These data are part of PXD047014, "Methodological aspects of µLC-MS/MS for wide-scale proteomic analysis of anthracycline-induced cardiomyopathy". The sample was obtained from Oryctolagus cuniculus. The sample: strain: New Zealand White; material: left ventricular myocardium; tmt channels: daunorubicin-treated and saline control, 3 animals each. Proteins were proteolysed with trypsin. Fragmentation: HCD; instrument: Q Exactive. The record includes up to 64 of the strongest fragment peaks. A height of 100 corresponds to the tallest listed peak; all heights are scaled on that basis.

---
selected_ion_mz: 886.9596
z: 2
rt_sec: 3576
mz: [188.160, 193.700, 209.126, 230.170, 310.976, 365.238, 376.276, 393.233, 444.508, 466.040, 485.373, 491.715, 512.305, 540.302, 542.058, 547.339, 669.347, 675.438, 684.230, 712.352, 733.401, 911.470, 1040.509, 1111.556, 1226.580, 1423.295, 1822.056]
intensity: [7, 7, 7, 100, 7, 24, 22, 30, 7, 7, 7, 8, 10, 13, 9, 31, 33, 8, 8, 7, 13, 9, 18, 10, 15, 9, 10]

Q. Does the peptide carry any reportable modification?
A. Yes - a TMT 6/10/11-plex tag on the N-terminus and a TMT 6/10/11-plex tag on K11.

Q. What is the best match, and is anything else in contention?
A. (+229.16)-YFEIEEADGNK(+229.16)
Match confidence: very high, 99%

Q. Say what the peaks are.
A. 376.276 -> y1, 547.339 -> y3, 733.401 -> y5, 393.233 -> b1, 540.302 -> b2, 669.347 -> b3, 911.470 -> b5, 1040.509 -> b6, 1111.556 -> b7, 1226.580 -> b8, 365.238 -> a1, 512.305 -> a2, 230.170 -> whole tag

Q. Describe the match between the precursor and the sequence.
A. The theoretical value, m/z 886.9590, yields a relative error of +0.7 ppm.

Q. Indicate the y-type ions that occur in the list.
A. y1, y3 and y5.

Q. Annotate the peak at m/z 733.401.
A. m/z 733.401: y5, the last 5 residues (ADGNK), charge 1+.

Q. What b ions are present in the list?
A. b1, b2, b3, b5, b6, b7 and b8.